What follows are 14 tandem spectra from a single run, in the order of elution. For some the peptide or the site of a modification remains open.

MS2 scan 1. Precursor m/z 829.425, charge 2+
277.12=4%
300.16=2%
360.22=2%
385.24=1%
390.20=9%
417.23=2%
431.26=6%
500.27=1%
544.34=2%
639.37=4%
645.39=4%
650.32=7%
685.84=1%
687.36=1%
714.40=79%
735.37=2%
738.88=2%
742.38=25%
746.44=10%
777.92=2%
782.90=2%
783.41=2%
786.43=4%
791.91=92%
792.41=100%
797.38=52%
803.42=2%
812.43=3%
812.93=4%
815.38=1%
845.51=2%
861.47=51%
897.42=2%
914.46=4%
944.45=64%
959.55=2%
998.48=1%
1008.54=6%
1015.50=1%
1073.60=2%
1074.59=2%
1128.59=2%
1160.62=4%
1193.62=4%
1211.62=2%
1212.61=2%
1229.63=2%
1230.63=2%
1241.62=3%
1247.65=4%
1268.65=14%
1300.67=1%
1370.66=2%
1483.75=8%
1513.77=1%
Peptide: FEIPYFFPTVELVG
Confidence: near certain, 99%
Elemental formula: C84H116N14O21
Calculated monoisotopic mass: 1656.8439 Da
Ion assignments:
  277.12 b2
  390.20 b3
  417.23 y4
  639.37 int PTVELV
  650.32 b5
  714.40 y7
  797.38 b6
  861.47 y8
  944.45 b7
  1008.54 y9
  1241.62 b10
  1268.65 y11
  1370.66 b11
  1483.75 b12

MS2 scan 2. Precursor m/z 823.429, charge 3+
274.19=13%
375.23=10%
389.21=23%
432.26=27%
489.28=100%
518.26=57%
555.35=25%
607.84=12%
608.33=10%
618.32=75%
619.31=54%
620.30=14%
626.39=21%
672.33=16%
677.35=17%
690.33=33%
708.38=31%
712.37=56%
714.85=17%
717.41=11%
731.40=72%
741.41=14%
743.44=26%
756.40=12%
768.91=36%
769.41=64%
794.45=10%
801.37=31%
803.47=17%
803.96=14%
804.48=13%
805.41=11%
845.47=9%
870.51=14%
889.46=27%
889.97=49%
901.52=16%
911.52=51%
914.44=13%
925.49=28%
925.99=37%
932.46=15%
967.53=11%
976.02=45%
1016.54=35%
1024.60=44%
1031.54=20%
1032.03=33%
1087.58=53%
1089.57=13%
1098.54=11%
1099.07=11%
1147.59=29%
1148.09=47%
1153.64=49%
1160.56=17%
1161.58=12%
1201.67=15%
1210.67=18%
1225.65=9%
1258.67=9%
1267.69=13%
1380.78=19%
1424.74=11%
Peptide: ALVLNLEENEVGAALLEATEDVR
Confidence: toss-up, 60%
Ion assignments:
  274.19 y2
  389.21 y3
  518.26 y4
  619.31 y5
  672.33 y6-H2O
  801.37 y7-H2O
  932.46 y8

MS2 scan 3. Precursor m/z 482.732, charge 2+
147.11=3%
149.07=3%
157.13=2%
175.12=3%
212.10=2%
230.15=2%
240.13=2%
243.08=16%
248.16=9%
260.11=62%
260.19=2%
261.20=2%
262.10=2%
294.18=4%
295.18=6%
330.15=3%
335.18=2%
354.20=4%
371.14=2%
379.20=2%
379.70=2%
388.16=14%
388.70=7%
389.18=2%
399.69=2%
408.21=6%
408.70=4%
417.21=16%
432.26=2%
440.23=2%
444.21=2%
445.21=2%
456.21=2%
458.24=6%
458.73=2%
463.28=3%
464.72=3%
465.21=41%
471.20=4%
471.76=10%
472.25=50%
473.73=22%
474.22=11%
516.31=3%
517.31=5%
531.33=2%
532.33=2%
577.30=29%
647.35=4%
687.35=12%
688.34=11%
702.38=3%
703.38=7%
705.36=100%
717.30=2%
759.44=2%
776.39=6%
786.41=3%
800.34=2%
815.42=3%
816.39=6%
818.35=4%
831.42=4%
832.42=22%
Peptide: MQQTPMTK
Confidence: near certain, 99%
Elemental formula: C39H69N11O13S2
Calculated monoisotopic mass: 963.4518 Da
Ion assignments:
  147.11 y1
  230.15 y2-H2O
  243.08 b2-NH3
  248.16 y2
  260.11 b2
  330.15 int TPM
  371.14 b3-NH3
  379.20 y3
  388.16 b3
  408.21 y7-H2O++
  417.21 y7++
  458.24 y4-H2O
  471.20 b4-H2O
  473.73 precursor-H2O++
  474.22 precursor-NH3++
  577.30 y5
  687.35 y6-H2O
  705.36 y6
  717.30 b6
  800.34 b7-H2O
  816.39 y7-NH3
  818.35 b7

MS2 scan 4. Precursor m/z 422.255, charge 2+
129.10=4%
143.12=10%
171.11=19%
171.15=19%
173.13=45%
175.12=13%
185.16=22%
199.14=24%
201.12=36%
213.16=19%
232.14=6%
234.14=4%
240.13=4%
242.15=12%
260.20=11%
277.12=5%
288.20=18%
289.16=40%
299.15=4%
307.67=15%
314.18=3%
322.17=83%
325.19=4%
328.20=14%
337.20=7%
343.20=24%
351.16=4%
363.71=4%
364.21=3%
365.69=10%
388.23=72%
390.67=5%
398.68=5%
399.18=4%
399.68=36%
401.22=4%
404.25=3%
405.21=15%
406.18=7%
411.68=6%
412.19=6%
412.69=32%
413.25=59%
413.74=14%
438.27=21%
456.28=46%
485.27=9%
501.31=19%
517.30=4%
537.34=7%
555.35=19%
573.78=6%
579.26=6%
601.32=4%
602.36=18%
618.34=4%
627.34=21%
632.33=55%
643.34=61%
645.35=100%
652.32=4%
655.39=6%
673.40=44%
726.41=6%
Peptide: VAATIVGGR
Confidence: near certain, 99%
Elemental formula: C36H66N12O11
Calculated monoisotopic mass: 842.4974 Da
Ion assignments:
  143.12 a2
  171.11 b2
  175.12 y1
  185.16 int IV-CO
  213.16 int IV
  232.14 y2
  242.15 b3
  289.16 y3
  325.19 b4-H2O
  328.20 y7-H2O++
  337.20 y7++
  343.20 b4
  363.71 y8-H2O++
  364.21 y8-NH3++
  388.23 y4
  413.25 precursor-H2O++
  413.74 precursor-NH3++
  438.27 b5-H2O
  456.28 b5
  501.31 y5
  537.34 b6-H2O
  555.35 b6
  602.36 y6
  655.39 y7-H2O
  673.40 y7

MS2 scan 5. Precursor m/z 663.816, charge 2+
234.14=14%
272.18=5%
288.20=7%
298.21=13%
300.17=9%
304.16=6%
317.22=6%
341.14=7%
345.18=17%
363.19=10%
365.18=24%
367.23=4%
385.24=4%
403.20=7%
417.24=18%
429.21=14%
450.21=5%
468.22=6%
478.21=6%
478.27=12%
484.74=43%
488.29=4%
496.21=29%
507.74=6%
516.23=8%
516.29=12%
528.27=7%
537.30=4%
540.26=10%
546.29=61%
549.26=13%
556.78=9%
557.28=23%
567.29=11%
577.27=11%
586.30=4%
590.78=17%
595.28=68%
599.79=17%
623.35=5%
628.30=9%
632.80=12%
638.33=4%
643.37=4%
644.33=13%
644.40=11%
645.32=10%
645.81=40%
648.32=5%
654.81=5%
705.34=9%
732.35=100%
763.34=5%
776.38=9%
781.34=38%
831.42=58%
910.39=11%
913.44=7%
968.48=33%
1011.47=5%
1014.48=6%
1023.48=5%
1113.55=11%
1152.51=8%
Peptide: AGTEHVADEIER
Confidence: near certain, 99%
Elemental formula: C54H87N17O22
Calculated monoisotopic mass: 1325.6212 Da
Ion assignments:
  304.16 y2
  341.14 b4-H2O
  417.24 y3
  468.22 a5
  484.74 y8++
  496.21 b5
  528.27 y4-H2O
  540.26 y9-H2O++
  546.29 y4
  549.26 y9++
  567.29 a6
  577.27 b6-H2O
  590.78 y10-H2O++
  595.28 b6
  599.79 y10++
  628.30 y11++
  654.81 precursor-H2O++
  732.35 y6
  763.34 b8-H2O
  781.34 b8
  831.42 y7
  910.39 b9
  968.48 y8
  1023.48 b10
  1152.51 b11

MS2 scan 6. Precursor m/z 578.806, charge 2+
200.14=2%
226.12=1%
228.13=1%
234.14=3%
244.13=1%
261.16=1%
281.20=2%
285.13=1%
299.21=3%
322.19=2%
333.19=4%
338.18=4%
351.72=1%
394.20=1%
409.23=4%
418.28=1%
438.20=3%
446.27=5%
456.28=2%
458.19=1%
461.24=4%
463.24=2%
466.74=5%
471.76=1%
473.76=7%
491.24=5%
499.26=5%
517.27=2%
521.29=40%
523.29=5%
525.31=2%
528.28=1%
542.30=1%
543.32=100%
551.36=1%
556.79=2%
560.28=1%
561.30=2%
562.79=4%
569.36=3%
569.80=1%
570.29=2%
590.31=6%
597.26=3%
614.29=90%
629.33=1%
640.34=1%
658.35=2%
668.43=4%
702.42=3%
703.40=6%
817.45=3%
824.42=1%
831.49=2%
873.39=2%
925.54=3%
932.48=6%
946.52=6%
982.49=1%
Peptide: DVQRDPLTGR
Confidence: near certain, 99%
Elemental formula: C47H81N17O17
Calculated monoisotopic mass: 1155.5996 Da
Ion assignments:
  200.14 int VQ-CO
  228.13 int VQ
  333.19 y3
  446.27 y4
  463.24 b8++
  471.76 y8++
  499.26 b4
  521.29 y9++
  525.31 y5-H2O
  543.32 y5
  569.80 precursor-H2O++
  570.29 precursor-NH3++
  597.26 b5-NH3
  614.29 b5
  640.34 y6-H2O
  658.35 y6
  824.42 b7
  982.49 b9

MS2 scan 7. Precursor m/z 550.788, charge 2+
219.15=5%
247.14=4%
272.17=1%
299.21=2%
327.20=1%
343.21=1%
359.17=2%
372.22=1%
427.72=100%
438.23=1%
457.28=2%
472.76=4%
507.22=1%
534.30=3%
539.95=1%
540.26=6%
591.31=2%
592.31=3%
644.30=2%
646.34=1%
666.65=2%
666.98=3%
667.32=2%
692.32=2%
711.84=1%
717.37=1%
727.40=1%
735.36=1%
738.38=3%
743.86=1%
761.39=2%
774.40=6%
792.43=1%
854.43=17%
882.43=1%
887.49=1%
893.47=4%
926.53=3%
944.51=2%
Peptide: FVPLGEDAPR
Confidence: very likely, 90%
Elemental formula: C50H77N13O15
Calculated monoisotopic mass: 1099.5662 Da
Ion assignments:
  219.15 a2
  247.14 b2
  272.17 y2
  343.21 y3
  427.72 y8++
  457.28 b4
  644.30 y6
  854.43 y8

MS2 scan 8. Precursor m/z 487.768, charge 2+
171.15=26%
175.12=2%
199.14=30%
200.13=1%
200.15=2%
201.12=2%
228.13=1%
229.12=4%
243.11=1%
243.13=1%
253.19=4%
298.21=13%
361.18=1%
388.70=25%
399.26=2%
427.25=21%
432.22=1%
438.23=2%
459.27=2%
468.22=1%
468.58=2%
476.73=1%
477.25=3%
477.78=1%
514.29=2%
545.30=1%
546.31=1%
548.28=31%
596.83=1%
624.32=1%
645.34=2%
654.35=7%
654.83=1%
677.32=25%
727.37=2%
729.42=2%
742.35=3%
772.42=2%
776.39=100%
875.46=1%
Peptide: VVVEPFER
Confidence: near certain, 99%
Elemental formula: C45H71N11O13
Calculated monoisotopic mass: 973.5233 Da
Ion assignments:
  171.15 a2
  175.12 y1
  199.14 b2
  200.15 b2 M+1
  201.12 int VE-CO
  229.12 int VE
  298.21 b3
  388.70 y6++
  399.26 a4
  427.25 b4
  438.23 y7++
  548.28 y4
  677.32 y5
  776.39 y6
  875.46 y7

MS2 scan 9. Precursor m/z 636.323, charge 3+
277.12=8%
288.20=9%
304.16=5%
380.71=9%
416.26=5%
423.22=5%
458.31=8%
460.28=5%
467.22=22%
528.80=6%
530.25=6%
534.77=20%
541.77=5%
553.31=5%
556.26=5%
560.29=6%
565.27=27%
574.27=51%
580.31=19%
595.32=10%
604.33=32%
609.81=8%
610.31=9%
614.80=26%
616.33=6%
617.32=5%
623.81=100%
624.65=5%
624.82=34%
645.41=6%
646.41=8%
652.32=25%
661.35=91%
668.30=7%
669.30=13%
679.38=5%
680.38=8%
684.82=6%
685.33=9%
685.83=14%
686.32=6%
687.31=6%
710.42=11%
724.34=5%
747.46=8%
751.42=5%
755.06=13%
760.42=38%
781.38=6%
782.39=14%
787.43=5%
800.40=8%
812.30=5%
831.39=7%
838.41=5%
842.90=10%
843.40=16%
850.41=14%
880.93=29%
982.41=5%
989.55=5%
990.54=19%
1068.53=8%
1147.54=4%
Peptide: EFGHIAYESLVGGSDVVK
Confidence: very likely, 90%
Elemental formula: C86H131N21O28
Calculated monoisotopic mass: 1905.9472 Da
Ion assignments:
  277.12 b2
  380.71 y8++
  460.28 y4
  565.27 b10-H2O++
  574.27 b10++
  604.33 y6
  614.80 b11-H2O++
  623.81 b11++
  652.32 b12++
  661.35 y7
  724.34 b14++
  760.42 y8
  831.39 b16++
  880.93 b17++
  1147.54 b10

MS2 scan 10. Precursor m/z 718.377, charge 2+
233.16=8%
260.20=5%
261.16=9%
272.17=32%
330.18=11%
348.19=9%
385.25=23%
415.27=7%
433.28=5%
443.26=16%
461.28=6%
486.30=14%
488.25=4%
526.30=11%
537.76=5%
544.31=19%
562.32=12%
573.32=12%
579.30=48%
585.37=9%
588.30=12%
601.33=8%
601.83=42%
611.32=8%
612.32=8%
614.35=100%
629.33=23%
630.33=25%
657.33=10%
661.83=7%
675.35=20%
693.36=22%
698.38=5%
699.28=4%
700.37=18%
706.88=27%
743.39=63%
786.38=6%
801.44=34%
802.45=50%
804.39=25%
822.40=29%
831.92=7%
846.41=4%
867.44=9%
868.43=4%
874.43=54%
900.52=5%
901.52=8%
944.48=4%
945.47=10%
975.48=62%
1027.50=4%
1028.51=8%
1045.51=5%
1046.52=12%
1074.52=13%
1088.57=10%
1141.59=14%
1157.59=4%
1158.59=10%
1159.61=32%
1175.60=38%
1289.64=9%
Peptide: IFSLTMEPEQLK
Confidence: near certain, 99%
Elemental formula: C65H106N14O20S
Calculated monoisotopic mass: 1434.7429 Da
Ion assignments:
  233.16 a2
  260.20 y2
  261.16 b2
  330.18 b3-H2O
  348.19 b3
  433.28 a4
  443.26 b4-H2O
  461.28 b4
  488.25 y8++
  544.31 b5-H2O
  562.32 b5
  579.30 y10-H2O++
  588.30 y10++
  614.35 y5
  661.83 y11++
  675.35 b6-H2O
  693.36 b6
  743.39 y6
  804.39 b7-H2O
  822.40 b7
  874.43 y7
  975.48 y8
  1088.57 y9
  1157.59 y10-H2O
  1175.60 y10
  1289.64 b11

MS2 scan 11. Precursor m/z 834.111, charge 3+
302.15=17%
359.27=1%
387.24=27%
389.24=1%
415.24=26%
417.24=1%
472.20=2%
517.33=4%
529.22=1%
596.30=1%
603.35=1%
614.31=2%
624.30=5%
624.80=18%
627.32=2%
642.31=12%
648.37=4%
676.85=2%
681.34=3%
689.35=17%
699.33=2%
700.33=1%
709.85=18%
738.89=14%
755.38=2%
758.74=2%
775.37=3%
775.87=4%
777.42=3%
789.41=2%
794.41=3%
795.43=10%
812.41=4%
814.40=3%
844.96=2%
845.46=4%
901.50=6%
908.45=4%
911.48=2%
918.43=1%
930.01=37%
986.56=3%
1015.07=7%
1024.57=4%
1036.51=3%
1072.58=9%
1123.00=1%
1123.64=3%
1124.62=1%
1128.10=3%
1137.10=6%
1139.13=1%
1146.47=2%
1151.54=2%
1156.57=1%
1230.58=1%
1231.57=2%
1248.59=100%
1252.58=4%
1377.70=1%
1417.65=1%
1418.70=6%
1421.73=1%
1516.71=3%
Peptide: GGIEDGIGIVLVPTQNVTEFKEGK
Confidence: very likely, 90%
Elemental formula: C111H182N28O37
Calculated monoisotopic mass: 2499.3221 Da
Ion assignments:
  472.20 b5
  529.22 b6
  624.30 b7-H2O
  642.31 b7
  689.35 y12++
  699.33 b8
  738.89 y13++
  794.41 b9-H2O
  795.43 y14++
  812.41 b9
  844.96 y15++
  845.46 y15++ M+1
  901.50 y16++
  911.48 b10
  930.01 y17++
  986.56 y18++
  1015.07 y19++
  1024.57 b11
  1072.58 y20++
  1128.10 y21-H2O++
  1137.10 y21++
  1377.70 y12

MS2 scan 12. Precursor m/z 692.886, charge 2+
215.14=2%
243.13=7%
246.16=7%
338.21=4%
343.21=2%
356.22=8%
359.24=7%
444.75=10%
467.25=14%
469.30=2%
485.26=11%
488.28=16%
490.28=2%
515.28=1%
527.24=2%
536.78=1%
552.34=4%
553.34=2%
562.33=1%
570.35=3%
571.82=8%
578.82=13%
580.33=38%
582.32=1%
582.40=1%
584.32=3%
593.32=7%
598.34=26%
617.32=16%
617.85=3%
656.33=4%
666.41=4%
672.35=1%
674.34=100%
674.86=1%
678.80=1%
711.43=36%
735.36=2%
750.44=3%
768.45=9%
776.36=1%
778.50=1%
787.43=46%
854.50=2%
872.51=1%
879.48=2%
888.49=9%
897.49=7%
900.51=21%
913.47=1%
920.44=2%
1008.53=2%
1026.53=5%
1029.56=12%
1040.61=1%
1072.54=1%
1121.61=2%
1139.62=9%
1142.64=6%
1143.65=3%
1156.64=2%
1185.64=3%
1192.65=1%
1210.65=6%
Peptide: ELLEILGEEIAR
Confidence: near certain, 99%
Elemental formula: C61H105N15O21
Calculated monoisotopic mass: 1383.7609 Da
Ion assignments:
  215.14 a2
  243.13 b2
  246.16 y2
  338.21 b3-H2O
  356.22 b3
  359.24 y3
  467.25 b4-H2O
  469.30 int LLEI
  485.26 b4
  488.28 y4
  515.28 y9++
  570.35 a5
  571.82 y10++
  580.33 b5-H2O
  598.34 b5
  617.32 y5
  656.33 y6-H2O
  674.34 y6
  711.43 b6
  750.44 b7-H2O
  768.45 b7
  787.43 y7
  879.48 b8-H2O
  897.49 b8
  900.51 y8
  1008.53 b9-H2O
  1026.53 b9
  1029.56 y9
  1121.61 b10-H2O
  1139.62 b10
  1142.64 y10
  1192.65 b11-H2O
  1210.65 b11

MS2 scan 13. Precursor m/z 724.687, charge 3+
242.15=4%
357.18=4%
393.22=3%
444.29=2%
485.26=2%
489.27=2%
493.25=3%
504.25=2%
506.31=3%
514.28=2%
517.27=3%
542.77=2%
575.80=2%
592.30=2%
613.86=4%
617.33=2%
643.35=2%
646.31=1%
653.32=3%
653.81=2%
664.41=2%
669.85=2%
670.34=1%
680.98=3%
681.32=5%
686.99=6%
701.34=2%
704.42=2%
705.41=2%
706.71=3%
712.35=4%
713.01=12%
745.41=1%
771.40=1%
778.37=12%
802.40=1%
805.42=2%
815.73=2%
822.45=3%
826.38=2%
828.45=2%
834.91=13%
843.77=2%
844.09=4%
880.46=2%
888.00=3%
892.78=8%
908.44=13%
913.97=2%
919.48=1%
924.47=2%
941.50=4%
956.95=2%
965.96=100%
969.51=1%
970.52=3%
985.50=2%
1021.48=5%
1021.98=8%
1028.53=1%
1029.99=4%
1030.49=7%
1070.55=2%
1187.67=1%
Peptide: IQDFLDQEVDTFKEMVSK
Confidence: very likely, 90%
Elemental formula: C96H150N22O33S
Calculated monoisotopic mass: 2171.0456 Da
Ion assignments:
  242.15 b2
  357.18 b3
  485.26 y8++
  504.25 b4
  542.77 y9++
  592.30 y10++
  617.33 b5
  686.99 y17+++
  712.35 y12-NH3++
  778.37 y13++
  834.91 y14++
  908.44 y15++
  956.95 y16-H2O++
  965.96 y16++
  969.51 y8
  1021.48 y17-NH3++
  1021.98 y17-NH3++ M+1
  1029.99 y17++
  1030.49 y17++ M+1

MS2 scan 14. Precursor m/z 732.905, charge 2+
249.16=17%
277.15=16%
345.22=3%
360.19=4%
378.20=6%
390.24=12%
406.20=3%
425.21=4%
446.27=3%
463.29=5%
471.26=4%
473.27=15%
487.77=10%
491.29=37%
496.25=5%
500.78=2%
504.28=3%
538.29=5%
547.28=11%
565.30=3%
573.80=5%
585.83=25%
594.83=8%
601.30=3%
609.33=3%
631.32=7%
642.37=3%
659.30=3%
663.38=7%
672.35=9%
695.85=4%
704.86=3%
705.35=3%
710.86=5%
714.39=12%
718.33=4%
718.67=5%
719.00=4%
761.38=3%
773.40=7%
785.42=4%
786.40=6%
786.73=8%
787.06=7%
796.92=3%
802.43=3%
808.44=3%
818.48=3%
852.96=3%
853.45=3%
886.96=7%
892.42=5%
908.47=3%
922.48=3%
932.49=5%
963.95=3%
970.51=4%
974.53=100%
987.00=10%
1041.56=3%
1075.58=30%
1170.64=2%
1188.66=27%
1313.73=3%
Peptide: YLLTPDVFDILR
Confidence: very likely, 90%
Elemental formula: C70H109N15O19
Calculated monoisotopic mass: 1463.8024 Da
Ion assignments:
  249.16 a2
  277.15 b2
  390.24 b3
  463.29 a4
  473.27 b4-H2O
  487.77 y8++
  491.29 b4
  538.29 y9++
  585.83 y10-H2O++
  594.83 y10++
  642.37 y11-H2O++
  663.38 y5
  802.43 b7
  974.53 y8
  1075.58 y9
  1170.64 y10-H2O
  1188.66 y10

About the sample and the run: The proteins had been digested by trypsin. MS/MS on LTQ Orbitrap Velos, fragmentation by CID.